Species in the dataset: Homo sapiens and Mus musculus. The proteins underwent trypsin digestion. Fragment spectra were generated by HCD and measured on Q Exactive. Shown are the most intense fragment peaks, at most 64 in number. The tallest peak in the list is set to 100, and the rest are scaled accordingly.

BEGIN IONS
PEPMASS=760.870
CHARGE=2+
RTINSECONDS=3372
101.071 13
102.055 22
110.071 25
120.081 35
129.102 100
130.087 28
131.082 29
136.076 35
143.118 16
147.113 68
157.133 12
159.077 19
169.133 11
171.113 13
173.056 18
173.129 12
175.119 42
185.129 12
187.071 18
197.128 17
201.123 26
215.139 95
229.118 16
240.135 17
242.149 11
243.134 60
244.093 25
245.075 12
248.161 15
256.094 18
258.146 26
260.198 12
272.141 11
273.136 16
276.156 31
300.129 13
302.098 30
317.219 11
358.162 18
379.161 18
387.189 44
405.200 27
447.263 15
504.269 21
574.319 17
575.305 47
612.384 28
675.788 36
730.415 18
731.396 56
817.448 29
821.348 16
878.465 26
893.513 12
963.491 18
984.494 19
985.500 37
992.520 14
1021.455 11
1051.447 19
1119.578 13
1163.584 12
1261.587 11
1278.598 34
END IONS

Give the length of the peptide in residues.
14 amino acid residues.

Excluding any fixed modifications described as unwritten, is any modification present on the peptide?
Yes, the peptide has deamidation on Q12.

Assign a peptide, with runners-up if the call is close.
IEDGNNFGVAVQ[Deamidated]EK (confidence 99%)

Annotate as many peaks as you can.
147.113 = y1 +K | 276.156 = y2 +E | 405.200 = y3 +Q[Deamidated] | 504.269 = y4 +V | 575.305 = y5 +A | 731.396 = y7 +GV | 878.465 = y8 +F | 992.520 = y9 +N | 1163.584 = y11 +GN | 1278.598 = y12 +D | 243.134 = b2 +IE | 358.162 = b3 +D | 129.102 = y1-H2O | 130.087 = y1-NH3 | 258.146 = y2-H2O | 387.189 = y3-H2O | 1261.587 = y12-NH3 | 215.139 = a2 | 143.118 = internal-VA-CO | 171.113 = internal-VA | 173.056 = internal-DG | 201.123 = internal-VQ[Deamidated]-CO | 229.118 = internal-VQ[Deamidated] | 245.075 = internal-ED | 302.098 = internal-EDG | 102.055 = imm E | 120.081 = imm F

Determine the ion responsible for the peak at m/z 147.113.
m/z 147.113 = y1; the last residue (K), charge 1+.